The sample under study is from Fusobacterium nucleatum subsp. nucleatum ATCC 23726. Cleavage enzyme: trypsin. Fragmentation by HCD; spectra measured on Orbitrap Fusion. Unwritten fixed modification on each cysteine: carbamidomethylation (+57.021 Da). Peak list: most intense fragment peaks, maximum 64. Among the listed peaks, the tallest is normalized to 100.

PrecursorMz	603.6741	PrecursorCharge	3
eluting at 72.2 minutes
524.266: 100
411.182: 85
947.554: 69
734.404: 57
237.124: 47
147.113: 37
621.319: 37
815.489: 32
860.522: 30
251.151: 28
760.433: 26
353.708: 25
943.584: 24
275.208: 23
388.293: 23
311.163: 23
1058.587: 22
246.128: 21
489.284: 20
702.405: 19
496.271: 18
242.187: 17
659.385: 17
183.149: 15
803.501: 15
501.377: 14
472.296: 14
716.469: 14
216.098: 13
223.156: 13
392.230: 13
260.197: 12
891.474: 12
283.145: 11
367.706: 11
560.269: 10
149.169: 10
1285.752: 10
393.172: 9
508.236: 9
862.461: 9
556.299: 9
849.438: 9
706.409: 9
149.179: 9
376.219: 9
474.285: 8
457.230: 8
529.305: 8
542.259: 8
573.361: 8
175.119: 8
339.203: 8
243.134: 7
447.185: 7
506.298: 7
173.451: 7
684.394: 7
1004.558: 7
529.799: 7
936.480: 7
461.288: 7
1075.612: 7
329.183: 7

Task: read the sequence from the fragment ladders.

From precursor m/z 603.6741 and charge 3+, the neutral mass comes to 1808.000 Da.

The y-ion series, read from the C-terminus, with a start of 19.018 (water plus a proton):
y1 147.113: +128.095 = K
y2 275.208: +128.095 = K
y3 388.293: +113.085 = L/I
y4 501.377: +113.084 = L/I
y6 716.469: +215.092 = a gap (could be N + T, or Q + S, in either order)
y7 803.501: +87.032 = S
y8 860.522: +57.021 = G
y9 947.554: +87.032 = S
y10 1075.612: +128.058 = Q
y12 1285.752: +210.140 = a gap (could be L/I + P, in either order)
From the final y ion to the whole peptide (MH+): 523.26 = an unassigned stretch

b series, N-terminal residue first, counted from a proton (1.007):
b? 411.182: +410.175 = an unassigned stretch
b? 524.266: +113.084 = L/I
b? 621.319: +97.053 = P
b? 734.404: +113.085 = L/I
b? 862.461: +128.057 = Q

So far the sequence reads [gap 410.175]LPLQSGS[gap 215.092]LLKK, with masses in place of the unread parts. Mass does not tell L from I, so L stands for either.

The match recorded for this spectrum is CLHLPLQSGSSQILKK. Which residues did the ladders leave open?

The gap of 410.175 is C(+57.02)LH, calculated 410.174.
The gap of 215.092 is SQ, calculated 215.091.
Its calculated mass is 1807.998 Da, and the precursor gives 1808.000.

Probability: 0.99
Identified fragments:
* 147.113 = y1 +K
* 275.208 = y2 +K
* 388.293 = y3 +L
* 501.377 = y4 +I
* 716.469 = y6 +SQ
* 803.501 = y7 +S
* 860.522 = y8 +G
* 947.554 = y9 +S
* 474.285 = y9^2
* 1075.612 = y10 +Q
* 1285.752 = y12 +PL
* 411.182 = b3 +CLH
* 524.266 = b4 +L
* 621.319 = b5 +P
* 311.163 = b5^2
* 734.404 = b6 +L
* 367.706 = b6^2
* 862.461 = b7 +Q
* 1058.587 = y10-NH3
* 529.305 = y10-H2O^2
* 529.799 = y10-NH3^2
* 393.172 = b3-H2O
* 246.128 = a2
* 496.271 = a4
* 706.409 = a6
* 216.098 = internal QS
* 223.156 = internal LH-CO
* 242.187 = internal LK
* 251.151 = internal LH
* 329.183 = internal LQS
* 339.203 = internal PLQ
* 461.288 = internal LHLP
Probably co-isolated: TYKLEVDVIK, charge 2, m/z 604.35; its peaks: y2 260.197, b4 506.298, y5 573.361, y6 702.405, y7 815.489, b7 849.438, y8 943.584